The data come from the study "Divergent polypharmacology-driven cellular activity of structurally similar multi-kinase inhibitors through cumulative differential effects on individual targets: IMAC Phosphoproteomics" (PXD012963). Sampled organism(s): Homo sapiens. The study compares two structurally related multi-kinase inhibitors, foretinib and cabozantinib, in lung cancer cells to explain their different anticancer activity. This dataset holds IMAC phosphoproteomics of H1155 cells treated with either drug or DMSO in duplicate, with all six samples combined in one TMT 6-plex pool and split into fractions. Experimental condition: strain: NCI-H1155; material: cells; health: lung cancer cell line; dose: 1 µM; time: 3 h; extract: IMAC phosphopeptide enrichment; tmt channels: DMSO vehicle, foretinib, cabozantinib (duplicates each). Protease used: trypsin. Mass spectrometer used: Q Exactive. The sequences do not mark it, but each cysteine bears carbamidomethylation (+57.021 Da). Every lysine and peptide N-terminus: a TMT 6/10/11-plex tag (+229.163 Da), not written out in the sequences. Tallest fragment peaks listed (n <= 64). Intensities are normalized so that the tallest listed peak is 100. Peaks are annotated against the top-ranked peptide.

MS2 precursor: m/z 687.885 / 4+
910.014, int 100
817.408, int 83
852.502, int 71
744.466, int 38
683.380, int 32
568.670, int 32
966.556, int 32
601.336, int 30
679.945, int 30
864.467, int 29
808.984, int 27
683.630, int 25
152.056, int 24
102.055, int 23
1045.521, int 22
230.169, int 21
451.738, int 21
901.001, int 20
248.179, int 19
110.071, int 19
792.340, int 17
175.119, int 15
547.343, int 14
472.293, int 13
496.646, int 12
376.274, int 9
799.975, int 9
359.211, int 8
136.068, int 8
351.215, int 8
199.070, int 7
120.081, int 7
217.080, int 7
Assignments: immonium E = 102.055; y1 = 175.119; internal ES-H2O = 199.070; internal ES = 217.080; whole tag = 230.169; b1 = 359.211; b2 = 472.293; y8³⁺ = 496.646; y10³⁺ = 568.670; b3 = 601.336; y7²⁺ = 679.945; precursor-H2O⁴⁺ = 683.380; precursor-NH3⁴⁺ = 683.630; y8²⁺ = 744.466; y9-H2O²⁺ = 799.975; y9²⁺ = 808.984; b5 = 817.408; y10²⁺ = 852.502; y11-H2O²⁺ = 901.001; y11²⁺ = 910.014; y12²⁺ = 966.556; b7 = 1045.521
Top hit: EIESEIDSEEELINKKR (confidence 99%)
Chemical formula: C110[13C]12H205N26[15N]3O41 | Bonds covered: 10 of 16 | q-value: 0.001 | Protein: DNA replication licensing factor MCM6 (MCM6, Q14566) | Taxon: Homo sapiens | Neutral mass: 2747.511 Da | Residues whose order the peaks leave open: S4-E5, E11-K16